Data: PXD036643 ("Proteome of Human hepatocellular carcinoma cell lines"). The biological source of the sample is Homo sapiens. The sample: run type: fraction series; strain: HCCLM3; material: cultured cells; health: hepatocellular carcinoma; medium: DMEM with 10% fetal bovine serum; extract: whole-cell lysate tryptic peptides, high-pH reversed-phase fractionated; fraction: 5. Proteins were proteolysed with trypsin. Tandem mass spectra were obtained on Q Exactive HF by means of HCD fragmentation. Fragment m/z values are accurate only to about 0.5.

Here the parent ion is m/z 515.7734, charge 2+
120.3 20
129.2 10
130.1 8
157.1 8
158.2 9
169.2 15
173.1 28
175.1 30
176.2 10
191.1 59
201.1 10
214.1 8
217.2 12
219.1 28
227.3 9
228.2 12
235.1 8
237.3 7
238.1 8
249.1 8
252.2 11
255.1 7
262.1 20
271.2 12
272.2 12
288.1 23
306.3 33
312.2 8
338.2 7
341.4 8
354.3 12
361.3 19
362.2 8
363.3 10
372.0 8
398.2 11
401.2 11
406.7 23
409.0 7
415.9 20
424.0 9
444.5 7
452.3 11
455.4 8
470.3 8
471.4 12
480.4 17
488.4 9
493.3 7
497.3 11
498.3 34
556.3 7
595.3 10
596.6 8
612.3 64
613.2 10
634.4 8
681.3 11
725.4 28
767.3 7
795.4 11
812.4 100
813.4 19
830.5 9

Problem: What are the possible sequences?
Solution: AFSINHVSR [99%]

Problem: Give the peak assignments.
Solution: 175.1: y1, 262.1: y2, 361.3: y3, 498.3: y4, 612.3: y5, 725.4: y6, 363.3: y6^2+, 812.4: y7, 406.7: y7^2+, 480.4: y8^2+, 219.1: b2, 157.1: y1-H2O, 595.3: y5-NH3, 795.4: y7-NH3, 201.1: b2-H2O, 288.1: b3-H2O, 401.2: b4-H2O, 191.1: a2, 613.2: y5 iso1, 813.4: y7 iso1

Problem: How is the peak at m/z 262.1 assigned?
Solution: What appears at m/z 262.1 is y2, namely the last 2 residues (SR), charge 1+.

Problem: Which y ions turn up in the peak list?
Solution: y1, y2, y3, y4, y5, y6, y7 and y8.